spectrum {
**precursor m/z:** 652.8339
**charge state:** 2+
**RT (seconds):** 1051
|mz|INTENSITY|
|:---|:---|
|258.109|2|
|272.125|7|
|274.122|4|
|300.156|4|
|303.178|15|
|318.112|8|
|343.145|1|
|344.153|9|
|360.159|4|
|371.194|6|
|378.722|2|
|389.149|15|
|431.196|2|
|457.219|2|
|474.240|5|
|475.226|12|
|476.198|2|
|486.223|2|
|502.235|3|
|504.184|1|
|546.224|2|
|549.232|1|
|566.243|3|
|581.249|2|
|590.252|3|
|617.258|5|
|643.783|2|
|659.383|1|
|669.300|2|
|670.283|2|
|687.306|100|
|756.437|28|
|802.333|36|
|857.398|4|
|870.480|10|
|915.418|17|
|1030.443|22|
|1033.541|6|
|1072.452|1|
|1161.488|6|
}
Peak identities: 272.125 is b3; 378.722 is y7^2; 549.232 is b5; 659.383 is y6; 756.437 is y7; 870.480 is y8; 1033.541 is y9
Best candidate: AAEYNPNTGVLR (80%)
Neutral mass: 1303.653 Da

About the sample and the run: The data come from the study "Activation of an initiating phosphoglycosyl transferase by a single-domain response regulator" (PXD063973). The origin of the sample is Myxococcus xanthus DK 1622. Recorded for this sample: strain: DK1622 background; material: cells. enzyme=trypsin. Fragment spectra were generated by HCD and measured on Orbitrap Exploris 480.